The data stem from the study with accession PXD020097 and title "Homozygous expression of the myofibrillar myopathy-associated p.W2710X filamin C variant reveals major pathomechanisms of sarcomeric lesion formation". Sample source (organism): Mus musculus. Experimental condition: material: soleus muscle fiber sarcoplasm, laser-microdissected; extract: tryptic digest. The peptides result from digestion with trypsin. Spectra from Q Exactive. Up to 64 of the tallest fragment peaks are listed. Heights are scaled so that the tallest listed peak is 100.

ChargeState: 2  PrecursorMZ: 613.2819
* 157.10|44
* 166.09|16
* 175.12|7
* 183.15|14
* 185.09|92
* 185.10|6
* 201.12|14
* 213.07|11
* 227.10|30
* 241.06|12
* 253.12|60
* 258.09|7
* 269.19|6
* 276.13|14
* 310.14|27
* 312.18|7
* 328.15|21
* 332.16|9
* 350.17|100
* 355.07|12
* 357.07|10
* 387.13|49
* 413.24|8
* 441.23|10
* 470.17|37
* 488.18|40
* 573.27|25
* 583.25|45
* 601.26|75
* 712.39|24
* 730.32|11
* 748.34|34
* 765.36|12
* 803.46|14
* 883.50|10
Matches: {"C[Carbamidomethyl]PETLFQPSF": 0.99}
Mods: carbamidomethylation on C1 | Chemical formula: C56H80N12O17S | Calculated monoisotopic mass: 1224.5485 Da | Precursor mass error: +0.6 ppm | Share of listed intensity explained: 82% | Order not shown by the fragments: C1-P2
Peak annotations:
m/z 157.10: int. PS-CO
m/z 166.09: y(1)+
m/z 185.09: int. PS
m/z 227.10: int. PE
m/z 253.12: y(2)+
m/z 258.09: b(2)+
m/z 276.13: int. FQ
m/z 310.14: int. PET-H2O
m/z 328.15: int. PET
m/z 332.16: y(3)-H2O+
m/z 350.17: y(3)+
m/z 387.13: b(3)+
m/z 441.23: int. PETL
m/z 470.17: b(4)-H2O+
m/z 488.18: b(4)+
m/z 573.27: a(5)+
m/z 583.25: b(5)-H2O+
m/z 601.26: b(5)+
m/z 730.32: b(6)-H2O+
m/z 748.34: b(6)+